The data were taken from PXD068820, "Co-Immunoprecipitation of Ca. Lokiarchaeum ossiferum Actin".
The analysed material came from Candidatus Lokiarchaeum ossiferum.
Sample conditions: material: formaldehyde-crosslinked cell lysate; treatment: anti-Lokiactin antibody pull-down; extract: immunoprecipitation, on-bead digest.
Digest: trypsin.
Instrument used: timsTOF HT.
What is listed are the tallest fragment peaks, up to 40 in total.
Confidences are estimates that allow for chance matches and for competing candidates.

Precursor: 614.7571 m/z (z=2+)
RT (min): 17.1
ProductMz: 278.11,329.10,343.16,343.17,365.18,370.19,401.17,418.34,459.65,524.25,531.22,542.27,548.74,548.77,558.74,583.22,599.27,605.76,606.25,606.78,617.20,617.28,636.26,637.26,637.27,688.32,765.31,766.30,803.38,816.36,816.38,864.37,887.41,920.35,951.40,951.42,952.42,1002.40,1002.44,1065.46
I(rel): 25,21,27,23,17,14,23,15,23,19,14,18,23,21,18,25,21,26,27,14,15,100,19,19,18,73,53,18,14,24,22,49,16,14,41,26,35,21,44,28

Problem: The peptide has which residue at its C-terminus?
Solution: K, that is, lysine.

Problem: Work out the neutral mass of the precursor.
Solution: 1227.500 Da, i.e. (m/z − 1.00728) × 2.

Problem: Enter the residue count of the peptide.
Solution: Residue count: 10.

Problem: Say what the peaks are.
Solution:
636.26 y(5)
765.31 y(6)
864.37 y(7)
951.42 y(8)
1065.46 y(9)
278.11 b(2)
605.76 precursor-H2O++
606.25 precursor-NH3++

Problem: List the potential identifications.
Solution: YNSVEEC[+57.0215]EAK, very strong, 99%

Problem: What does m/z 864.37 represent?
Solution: m/z 864.37 corresponds to y(7), i.e. the last 7 residues (VEECEAK), charge 1+.

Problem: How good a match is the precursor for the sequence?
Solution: Error -6.6 ppm vs. calculated m/z 614.7612.

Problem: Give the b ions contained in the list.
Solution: b2.

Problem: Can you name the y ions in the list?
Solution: y5, y6, y7, y8 and y9.